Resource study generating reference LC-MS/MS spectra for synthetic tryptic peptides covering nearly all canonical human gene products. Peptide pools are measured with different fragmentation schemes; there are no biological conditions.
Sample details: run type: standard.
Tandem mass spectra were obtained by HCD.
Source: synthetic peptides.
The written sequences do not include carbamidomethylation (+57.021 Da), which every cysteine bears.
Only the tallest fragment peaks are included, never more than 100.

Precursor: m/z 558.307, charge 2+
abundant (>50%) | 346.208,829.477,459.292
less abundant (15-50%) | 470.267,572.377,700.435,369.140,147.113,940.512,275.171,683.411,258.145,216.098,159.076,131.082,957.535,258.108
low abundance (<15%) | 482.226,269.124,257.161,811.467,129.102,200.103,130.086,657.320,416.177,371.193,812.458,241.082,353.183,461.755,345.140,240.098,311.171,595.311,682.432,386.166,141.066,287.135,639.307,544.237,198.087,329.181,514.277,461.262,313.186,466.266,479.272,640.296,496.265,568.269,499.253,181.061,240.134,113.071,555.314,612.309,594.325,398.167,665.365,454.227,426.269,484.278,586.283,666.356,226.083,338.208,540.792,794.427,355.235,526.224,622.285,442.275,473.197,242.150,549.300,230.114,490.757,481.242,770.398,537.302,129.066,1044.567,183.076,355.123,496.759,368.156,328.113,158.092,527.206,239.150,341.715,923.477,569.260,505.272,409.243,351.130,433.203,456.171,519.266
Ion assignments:
y1+ +K 147.113
y2+ +Q 275.171
y3+ +A 346.208
y4+ +I 459.292
y5+ +L 572.377
y6+ +Q 700.435
y7+ +E 829.477
y8+ +Q 957.535
y8++ 479.272
y9+ +S 1044.567
b2+ +AS 159.076
b3+ +Q 287.135
b4+ +E 416.177
b5+ +Q 544.237
b6+ +L 657.320
b7+ +I 770.398
y1-H2O+ 129.102
y1-NH3+ 130.086
y2-H2O+ 257.161
y2-NH3+ 258.145
y3-NH3+ 329.181
y6-NH3+ 683.411
y7-H2O+ 811.467
y7-NH3+ 812.458
y8-NH3+ 940.512
y8-H2O++ 470.267
y9-NH3++ 514.277
b2-H2O+ 141.066
b3-H2O+ 269.124
b4-H2O+ 398.167
b5-H2O+ 526.224
b5-NH3+ 527.206
b6-H2O+ 639.307
b6-NH3+ 640.296
a2+ 131.082
precursor-H2O++ 549.300
int. SQ-H2O 198.087
int. AQ 200.103
int. SQ 216.098
int. QE-CO 230.114
int. QE-H2O 240.098
int. QL 242.150
int. QE 258.108
int. IAQ 313.186
int. SQE 345.140
int. EQL-H2O 353.183
int. QLI 355.235
int. QEQ-H2O 368.156
int. EQL 371.193
int. QEQ 386.166
int. QLIA 426.269
int. SQEQ 473.197
int. EQLI 484.278
int. QEQL 499.253
Best candidate: ASQEQLIAQK 99%
Modified residues: none; Intensity explained: 79%; Backbone bonds with an ion: 9 of 9